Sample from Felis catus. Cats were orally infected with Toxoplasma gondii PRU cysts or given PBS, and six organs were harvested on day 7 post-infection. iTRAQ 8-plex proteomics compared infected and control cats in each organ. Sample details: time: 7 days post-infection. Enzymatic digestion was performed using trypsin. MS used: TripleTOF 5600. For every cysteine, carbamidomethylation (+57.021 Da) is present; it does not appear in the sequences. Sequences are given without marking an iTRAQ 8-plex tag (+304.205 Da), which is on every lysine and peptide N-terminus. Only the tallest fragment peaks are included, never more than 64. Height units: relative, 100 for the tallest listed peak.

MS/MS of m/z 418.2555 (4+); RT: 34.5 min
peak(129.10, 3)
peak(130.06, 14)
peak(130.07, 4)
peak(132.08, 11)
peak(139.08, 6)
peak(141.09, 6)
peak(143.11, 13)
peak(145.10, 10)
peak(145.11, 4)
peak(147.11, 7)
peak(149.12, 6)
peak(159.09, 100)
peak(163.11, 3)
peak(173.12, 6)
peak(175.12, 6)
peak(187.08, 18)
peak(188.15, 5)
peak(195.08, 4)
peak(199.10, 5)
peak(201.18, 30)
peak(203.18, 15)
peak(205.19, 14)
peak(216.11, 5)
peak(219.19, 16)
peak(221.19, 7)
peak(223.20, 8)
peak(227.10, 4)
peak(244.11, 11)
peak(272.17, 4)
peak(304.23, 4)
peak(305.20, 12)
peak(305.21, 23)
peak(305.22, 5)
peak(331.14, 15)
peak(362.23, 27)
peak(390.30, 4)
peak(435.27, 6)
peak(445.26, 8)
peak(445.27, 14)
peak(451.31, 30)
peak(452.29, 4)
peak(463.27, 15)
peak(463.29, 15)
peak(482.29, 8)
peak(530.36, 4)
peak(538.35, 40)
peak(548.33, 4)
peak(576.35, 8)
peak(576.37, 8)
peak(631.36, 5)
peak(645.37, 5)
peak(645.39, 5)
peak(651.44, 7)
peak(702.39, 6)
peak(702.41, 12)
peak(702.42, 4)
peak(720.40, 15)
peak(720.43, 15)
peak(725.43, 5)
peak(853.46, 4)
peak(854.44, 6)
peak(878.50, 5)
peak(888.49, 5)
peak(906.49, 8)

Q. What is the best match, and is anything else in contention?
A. GTLSGWILSK (confidence 0.99)

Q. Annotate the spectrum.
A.
ion	m/z
y(1)	451.31
y(2)	538.35
y(3)	651.44
b(1)	362.23
b(2)	463.29
b(3)	576.37
b(5)	720.43
b(6)	906.49
b(2)-18	445.27
b(4)-18	645.39
b(5)-18	702.41
b(6)-18	888.49
int(GW)	244.11
int(SGW)	331.14
imm. W	159.09

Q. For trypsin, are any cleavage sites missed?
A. Count: 0.

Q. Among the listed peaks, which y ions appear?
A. y1, y2 and y3.

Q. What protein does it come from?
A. Calnexin (CANX, A0ABI7ZKC6), residues 79 to 88.

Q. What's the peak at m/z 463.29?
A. You are looking at b(2) at m/z 463.29, which corresponds to the first 2 residues (GT), charge 1+.